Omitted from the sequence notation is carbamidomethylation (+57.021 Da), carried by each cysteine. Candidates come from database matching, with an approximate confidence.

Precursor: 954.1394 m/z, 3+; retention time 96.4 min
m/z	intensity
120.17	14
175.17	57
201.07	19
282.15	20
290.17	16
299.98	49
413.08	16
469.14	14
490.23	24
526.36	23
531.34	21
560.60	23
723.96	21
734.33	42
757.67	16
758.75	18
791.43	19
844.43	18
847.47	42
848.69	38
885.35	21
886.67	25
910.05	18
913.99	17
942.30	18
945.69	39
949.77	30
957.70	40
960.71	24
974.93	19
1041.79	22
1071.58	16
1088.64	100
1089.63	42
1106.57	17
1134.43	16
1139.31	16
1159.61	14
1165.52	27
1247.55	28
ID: RVQFTPDLMPSDILGTEILDEDAER (highly likely)
Explained intensity: 45%; Backbone bonds with an ion: 11 of 24; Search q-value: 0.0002; Precursor neutral mass: 2859.396 Da
Annotation: imm F = 120.17, y1 = 175.17, y4 = 490.23, b4 = 531.34, y6 = 734.33, b7 = 844.43, y7 = 847.47, b16^2+ = 886.67, b8 = 957.70, y8 = 960.71, y9-18 or b9-17 = 1071.58, b9 = 1088.64, y21^2+ = 1165.52, y11 = 1247.55

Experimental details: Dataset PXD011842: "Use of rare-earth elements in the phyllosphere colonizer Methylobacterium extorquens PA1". Sampled organism(s): Methylorubrum extorquens PA1. Sample details: strain: PA1; material: bacterial cells. For digestion, trypsin was used. Spectra from Orbitrap Fusion, fragmentation method HCD. MS2 resolution: low (0.5 m/z tolerance).